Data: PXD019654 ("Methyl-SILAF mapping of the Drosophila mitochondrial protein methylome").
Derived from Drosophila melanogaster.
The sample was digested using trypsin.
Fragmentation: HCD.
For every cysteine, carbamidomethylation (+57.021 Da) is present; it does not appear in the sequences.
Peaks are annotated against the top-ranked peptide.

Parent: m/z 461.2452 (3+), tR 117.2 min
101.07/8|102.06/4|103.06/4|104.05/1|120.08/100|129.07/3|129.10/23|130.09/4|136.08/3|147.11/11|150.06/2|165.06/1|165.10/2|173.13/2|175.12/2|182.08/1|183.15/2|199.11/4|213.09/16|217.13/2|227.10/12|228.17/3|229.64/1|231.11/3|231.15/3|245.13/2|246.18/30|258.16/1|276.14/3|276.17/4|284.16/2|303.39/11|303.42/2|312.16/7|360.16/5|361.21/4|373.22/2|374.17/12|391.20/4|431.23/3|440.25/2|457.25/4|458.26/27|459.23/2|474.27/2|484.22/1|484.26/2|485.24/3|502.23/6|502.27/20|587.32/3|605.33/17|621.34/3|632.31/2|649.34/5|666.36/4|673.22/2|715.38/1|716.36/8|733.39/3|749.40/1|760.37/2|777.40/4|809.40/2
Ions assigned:
- 147.11: y1+ +K
- 246.18: y2+ +V
- 361.21: y3+ +D
- 458.26: y4+ +P
- 229.64: y4++
- 605.33: y5+ +F
- 733.39: y6+ +Q
- 276.17: b2+ +KF
- 373.22: b3+ +P
- 502.27: b4+ +E
- 777.40: b6+ +FQ
- 129.10: y1-H2O+
- 130.09: y1-NH3+
- 228.17: y2-H2O+
- 440.25: y4-H2O+
- 587.32: y5-H2O+
- 715.38: y6-H2O+
- 716.36: y6-NH3+
- 258.16: b2-H2O+
- 484.26: b4-H2O+
- 485.24: b4-NH3+
- 632.31: b5-NH3+
- 760.37: b6-NH3+
- 474.27: a4+
- 749.40: a6+
- 199.11: int PE-CO
- 213.09: int PD
- 217.13: int FP-CO
- 227.10: int PE
- 245.13: int FP
- 276.14: int FQ
- 312.16: int PDV
- 360.16: int FPD
- 374.17: int FPE
- 459.23: int FPDV
- 502.23: int PEFQ
- 101.07: Q immonium
- 102.06: E immonium
- 120.08: F immonium
Peptide call: KFPEFQFPDVK
Certainty: 99%
Chemical formula: C68H96N14O17 | Theoretical neutral mass: 1380.7078 Da | Precursor mass error: +4.3 ppm | Share of listed intensity explained: 84% | Backbone bonds with an ion: 9 of 10